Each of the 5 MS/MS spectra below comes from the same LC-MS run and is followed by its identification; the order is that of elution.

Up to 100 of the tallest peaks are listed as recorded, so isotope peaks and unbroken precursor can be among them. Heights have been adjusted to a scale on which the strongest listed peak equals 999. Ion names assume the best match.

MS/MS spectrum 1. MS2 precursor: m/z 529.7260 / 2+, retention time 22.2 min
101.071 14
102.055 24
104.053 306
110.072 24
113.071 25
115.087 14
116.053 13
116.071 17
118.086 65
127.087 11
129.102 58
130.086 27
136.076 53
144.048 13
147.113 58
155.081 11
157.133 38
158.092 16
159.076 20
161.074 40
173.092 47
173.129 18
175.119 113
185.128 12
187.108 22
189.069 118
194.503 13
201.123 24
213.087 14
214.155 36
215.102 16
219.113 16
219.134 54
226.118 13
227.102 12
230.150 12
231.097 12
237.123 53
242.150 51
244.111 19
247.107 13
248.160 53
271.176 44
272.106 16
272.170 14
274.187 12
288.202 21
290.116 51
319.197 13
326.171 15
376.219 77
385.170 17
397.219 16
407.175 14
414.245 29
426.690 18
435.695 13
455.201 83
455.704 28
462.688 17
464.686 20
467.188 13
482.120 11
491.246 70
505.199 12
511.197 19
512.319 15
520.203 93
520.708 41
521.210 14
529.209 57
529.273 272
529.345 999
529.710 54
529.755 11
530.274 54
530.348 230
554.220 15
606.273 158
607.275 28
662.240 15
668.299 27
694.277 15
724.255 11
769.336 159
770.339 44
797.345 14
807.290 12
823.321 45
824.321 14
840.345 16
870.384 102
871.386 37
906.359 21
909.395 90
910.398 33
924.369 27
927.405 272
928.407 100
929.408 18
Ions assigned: 147.113 is y1 +K, 248.160 is y2 +T, 319.197 is y3 +A, 376.219 is y4 +G, 491.246 is y5 +D, 606.273 is y6 +D, 769.336 is y7 +Y, 385.170 is y7(2+), 870.384 is y8 +T, 435.695 is y8(2+), 927.405 is y9 +G, 189.069 is b2 +MG, 290.116 is b3 +T, 129.102 is y1-H2O, 130.086 is y1-NH3, 230.150 is y2-H2O, 237.123 is y5-H2O(2+), 426.690 is y8-H2O(2+), 909.395 is y9-H2O, 455.201 is y9-H2O(2+), 272.106 is b3-H2O, 161.074 is a2, 155.081 is internal-AT-H2O, 159.076 is internal-GT, 173.092 is internal-AT, 104.053 is imm M, 136.076 is imm Y, 455.704 is y9-H2O(2+) 13C, 607.275 is y6 13C, 770.339 is y7 13C, 871.386 is y8 13C, 910.398 is y9-H2O 13C, 928.407 is y9 13C, 929.408 is y9 13C2
Peptide call: MGTYDDGATK 0.99
Elemental formula: C43H67N11O18S

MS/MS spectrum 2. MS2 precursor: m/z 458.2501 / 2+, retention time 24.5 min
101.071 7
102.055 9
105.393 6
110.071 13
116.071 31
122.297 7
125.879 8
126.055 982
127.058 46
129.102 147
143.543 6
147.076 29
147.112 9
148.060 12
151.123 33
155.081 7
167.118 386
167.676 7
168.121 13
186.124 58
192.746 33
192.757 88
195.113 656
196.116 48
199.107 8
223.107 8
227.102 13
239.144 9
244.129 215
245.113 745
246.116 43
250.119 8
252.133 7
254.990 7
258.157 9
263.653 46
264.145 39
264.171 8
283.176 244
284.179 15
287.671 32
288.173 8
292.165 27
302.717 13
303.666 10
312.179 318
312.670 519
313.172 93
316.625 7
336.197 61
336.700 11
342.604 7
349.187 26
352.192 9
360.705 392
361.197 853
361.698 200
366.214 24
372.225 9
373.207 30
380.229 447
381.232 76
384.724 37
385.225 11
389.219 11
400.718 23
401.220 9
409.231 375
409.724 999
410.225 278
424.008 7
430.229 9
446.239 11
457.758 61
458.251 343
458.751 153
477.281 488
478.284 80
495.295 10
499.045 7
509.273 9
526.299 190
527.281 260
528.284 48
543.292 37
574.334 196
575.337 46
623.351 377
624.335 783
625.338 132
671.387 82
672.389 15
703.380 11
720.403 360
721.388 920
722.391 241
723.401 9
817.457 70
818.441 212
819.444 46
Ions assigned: 148.060 is y1 +Q[+0.9840], 245.113 is y2 +P, 373.207 is y3 +K, 430.229 is y4 +G, 527.281 is y5 +P, 264.145 is y5(2+), 624.335 is y6 +P, 312.670 is y6(2+), 721.388 is y7 +P, 361.197 is y7(2+), 818.441 is y8 +P, 409.724 is y8(2+), 195.113 is b2 +PP, 292.165 is b3 +P, 389.219 is b4 +P, 543.292 is b6 +PG, 671.387 is b7 +K, 336.197 is b7(2+), 384.724 is b8(2+) +P, 227.102 is y2-H2O, 167.118 is a2, 264.171 is a3, 458.251 is precursor(2+), 155.081 is internal-PG, 186.124 is internal-GK, 252.133 is internal-PPG, 283.176 is internal-PGK, 349.187 is internal-PPPG, 380.229 is internal-PPGK, 446.239 is internal-PPPPG, 477.281 is internal-PPPGK, 574.334 is internal-PPPPGK, 168.121 is a2 13C, 196.116 is b2 13C, 246.116 is y2 13C, 284.179 is internal-PGK 13C, 313.172 is y6(2+) 13C, 336.700 is b7(2+) 13C, 361.698 is y7(2+) 13C, 381.232 is internal-PPGK 13C, 385.225 is b8(2+) 13C, 410.225 is y8(2+) 13C, 458.751 is precursor(2+) 13C, 478.284 is internal-PPPGK 13C, 528.284 is y5 13C, 575.337 is internal-PPPPGK 13C, 625.338 is y6 13C, 672.389 is b7 13C, 722.391 is y7 13C, 723.401 is y7 13C2, 819.444 is y8 13C
Peptide call: PPPPPGKPQ[+0.9840] 0.99
Elemental formula: C43H66N10O12

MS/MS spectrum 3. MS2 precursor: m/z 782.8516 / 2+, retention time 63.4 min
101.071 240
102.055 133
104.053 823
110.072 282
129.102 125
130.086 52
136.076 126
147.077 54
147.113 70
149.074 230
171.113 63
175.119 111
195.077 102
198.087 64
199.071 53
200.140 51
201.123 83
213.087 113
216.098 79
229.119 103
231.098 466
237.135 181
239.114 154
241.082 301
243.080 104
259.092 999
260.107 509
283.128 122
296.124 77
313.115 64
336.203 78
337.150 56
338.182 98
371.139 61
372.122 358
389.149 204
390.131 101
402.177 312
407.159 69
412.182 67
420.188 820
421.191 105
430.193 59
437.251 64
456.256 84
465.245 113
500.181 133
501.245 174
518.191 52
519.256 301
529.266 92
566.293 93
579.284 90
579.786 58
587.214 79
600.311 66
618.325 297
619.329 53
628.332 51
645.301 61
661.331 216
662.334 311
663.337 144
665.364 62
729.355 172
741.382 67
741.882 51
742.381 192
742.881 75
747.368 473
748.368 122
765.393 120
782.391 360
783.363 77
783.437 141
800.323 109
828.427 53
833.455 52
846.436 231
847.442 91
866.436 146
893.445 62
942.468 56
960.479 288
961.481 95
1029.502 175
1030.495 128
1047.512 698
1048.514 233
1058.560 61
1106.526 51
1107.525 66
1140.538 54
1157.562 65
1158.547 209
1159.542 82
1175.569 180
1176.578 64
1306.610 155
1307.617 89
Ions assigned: 283.128 is y2 +TY, 420.188 is y3 +H, 519.256 is y4 +V, 618.325 is y5 +V, 747.368 is y6 +E, 846.436 is y7 +V, 960.479 is y8 +N, 1047.512 is y9 +S, 1175.569 is y10 +Q, 1306.610 is y11 +M, 259.092 is b2 +EE, 390.131 is b3 +M, 518.191 is b4 +Q, 402.177 is y3-H2O, 501.245 is y4-H2O, 600.311 is y5-H2O, 729.355 is y6-H2O, 828.427 is y7-H2O, 942.468 is y8-H2O, 1029.502 is y9-H2O, 1157.562 is y10-H2O, 1158.547 is y10-NH3, 579.284 is y10-H2O(2+), 645.301 is y11-NH3(2+), 241.082 is b2-H2O, 372.122 is b3-H2O, 500.181 is b4-H2O, 587.214 is b5-H2O, 800.323 is b7-H2O, 102.055 is a1, 231.098 is a2, 198.087 is internal-QS-H2O, 201.123 is internal-VE-CO, 216.098 is internal-QS, 229.119 is internal-VE, 237.135 is internal-VH, 239.114 is internal-HT, 260.107 is internal-MQ, 336.203 is internal-VVH, 338.182 is internal-VHT, 371.139 is internal-EMQ-H2O, 389.149 is internal-EMQ, 430.193 is internal-SNVE, 437.251 is internal-VVHT, 465.245 is internal-EVVH, 101.071 is imm Q, 104.053 is imm M, 110.072 is imm H, 136.076 is imm Y, 421.191 is y3 13C, 579.786 is y10-H2O(2+) 13C, 619.329 is y5 13C, 748.368 is y6 13C, 847.442 is y7 13C, 961.481 is y8 13C, 1048.514 is y9 13C, 1159.542 is y10-NH3 13C, 1176.578 is y10 13C, 1307.617 is y11 13C
Peptide call: EEMQSNVEVVHTY 0.99
Elemental formula: C66H101N17O25S

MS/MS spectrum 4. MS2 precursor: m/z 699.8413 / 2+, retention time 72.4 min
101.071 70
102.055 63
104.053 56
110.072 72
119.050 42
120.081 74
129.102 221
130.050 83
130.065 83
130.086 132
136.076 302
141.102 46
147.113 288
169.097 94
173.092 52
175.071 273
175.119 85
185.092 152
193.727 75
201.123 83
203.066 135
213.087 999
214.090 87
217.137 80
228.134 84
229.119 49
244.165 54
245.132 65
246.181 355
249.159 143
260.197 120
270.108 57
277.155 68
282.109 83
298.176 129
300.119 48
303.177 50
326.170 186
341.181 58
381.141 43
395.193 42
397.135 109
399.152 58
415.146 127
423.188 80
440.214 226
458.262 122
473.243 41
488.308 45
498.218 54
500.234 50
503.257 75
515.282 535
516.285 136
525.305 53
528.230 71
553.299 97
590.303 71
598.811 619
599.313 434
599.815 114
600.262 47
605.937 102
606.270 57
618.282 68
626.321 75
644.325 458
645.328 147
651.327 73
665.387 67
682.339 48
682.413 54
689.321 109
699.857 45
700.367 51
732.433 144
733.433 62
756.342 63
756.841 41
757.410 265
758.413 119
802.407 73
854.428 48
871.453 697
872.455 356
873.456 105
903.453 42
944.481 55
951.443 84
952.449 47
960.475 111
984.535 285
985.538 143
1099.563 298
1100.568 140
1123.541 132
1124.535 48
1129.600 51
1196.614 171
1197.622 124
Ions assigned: 147.113 is y1 +K, 246.181 is y2 +V, 458.262 is y4 +PD, 515.282 is y5 +G, 644.325 is y6 +E, 757.410 is y7 +I, 871.453 is y8 +N, 984.535 is y9 +I, 1099.563 is y10 +D, 1196.614 is y11 +P, 598.811 is y11(2+), 203.066 is b2 +DS, 300.119 is b3 +P, 415.146 is b4 +D, 528.230 is b5 +I, 129.102 is y1-H2O, 130.086 is y1-NH3, 626.321 is y6-H2O, 854.428 is y8-NH3, 590.303 is y11-NH3(2+), 282.109 is b3-H2O, 397.135 is b4-H2O, 175.071 is a2, 500.234 is a5, 185.092 is internal-SP, 201.123 is internal-DI-CO, 213.087 is internal-PD, 228.134 is internal-IN, 229.119 is internal-DI, 270.108 is internal-GPD, 326.170 is internal-PDI, 399.152 is internal-EGPD, 440.214 is internal-PDIN, 553.299 is internal-PDINI, 682.339 is internal-PDINIE, 102.055 is imm E, 214.090 is internal-PD 13C, 516.285 is y5 13C, 599.313 is y11(2+) 13C, 599.815 is y11(2+) 13C2, 645.328 is y6 13C, 758.413 is y7 13C, 872.455 is y8 13C, 873.456 is y8 13C2, 985.538 is y9 13C, 1100.568 is y10 13C, 1197.622 is y11 13C
Peptide call: DSPDINIEGPDVK 0.99
Elemental formula: C59H95N15O24

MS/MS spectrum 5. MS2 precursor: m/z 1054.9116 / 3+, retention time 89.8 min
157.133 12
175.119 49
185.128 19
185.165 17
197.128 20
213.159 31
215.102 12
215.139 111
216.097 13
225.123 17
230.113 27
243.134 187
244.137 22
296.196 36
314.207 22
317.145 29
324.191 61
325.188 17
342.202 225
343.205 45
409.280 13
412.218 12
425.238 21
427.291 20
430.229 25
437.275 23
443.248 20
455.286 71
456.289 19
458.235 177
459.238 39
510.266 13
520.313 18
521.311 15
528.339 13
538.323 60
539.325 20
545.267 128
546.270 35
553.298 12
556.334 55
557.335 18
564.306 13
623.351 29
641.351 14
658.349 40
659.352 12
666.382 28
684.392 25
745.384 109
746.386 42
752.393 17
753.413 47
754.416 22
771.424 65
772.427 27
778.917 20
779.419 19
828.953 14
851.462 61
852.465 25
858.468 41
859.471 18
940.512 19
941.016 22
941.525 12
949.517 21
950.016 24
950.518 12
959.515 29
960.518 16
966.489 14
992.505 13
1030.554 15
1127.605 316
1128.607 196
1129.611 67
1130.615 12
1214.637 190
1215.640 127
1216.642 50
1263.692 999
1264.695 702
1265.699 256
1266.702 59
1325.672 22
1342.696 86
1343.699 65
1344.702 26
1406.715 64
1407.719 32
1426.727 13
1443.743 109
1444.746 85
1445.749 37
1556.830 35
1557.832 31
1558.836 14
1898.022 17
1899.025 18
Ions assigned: 175.119 is y1 +R, 458.235 is y4 +PGE, 545.267 is y5 +S, 658.349 is y6 +L, 745.384 is y7 +S, 858.468 is y8 +L, 959.515 is y9 +T, 1030.554 is y10 +A, 1127.605 is y11 +P, 564.306 is y11(2+), 1214.637 is y12 +S, 1342.696 is y13 +Q, 1443.743 is y14 +T, 1556.830 is y15 +L, 778.917 is y15(2+), 1898.022 is y18 +EIV, 949.517 is y18(2+), 1325.672 is y13-NH3, 1426.727 is y14-NH3, 940.512 is y18-H2O(2+), 296.196 is internal-VLT-H2O, 314.207 is internal-VLT, 317.145 is internal-TQS, 324.191 is internal-EIV-H2O, 342.202 is internal-EIV, 427.291 is internal-IVLT, 430.229 is internal-LTQS, 455.286 is internal-EIVL, 343.205 is internal-EIV 13C, 456.289 is internal-EIVL 13C, 459.238 is y4 13C, 546.270 is y5 13C, 659.352 is y6 13C, 746.386 is y7 13C, 779.419 is y15(2+) 13C, 859.471 is y8 13C, 941.016 is y18-H2O(2+) 13C, 941.525 is y18-H2O(2+) 13C2, 950.016 is y18(2+) 13C, 950.518 is y18(2+) 13C2, 960.518 is y9 13C, 1128.607 is y11 13C, 1129.611 is y11 13C2, 1130.615 is y11 13C3, 1215.640 is y12 13C, 1216.642 is y12 13C2, 1343.699 is y13 13C, 1344.702 is y13 13C2, 1444.746 is y14 13C, 1445.749 is y14 13C2, 1557.832 is y15 13C, 1558.836 is y15 13C2, 1899.025 is y18 13C
Peptide call: [+42.0106]-LLLLWLPDTTGEIVLTQSPATLSLSPGER 0.99
Elemental formula: C144H236N34O45

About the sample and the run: The sample derives from Homo sapiens. Sample conditions: material: saliva; clinical group: healthy; fraction: 8. The method of fragmentation was HCD.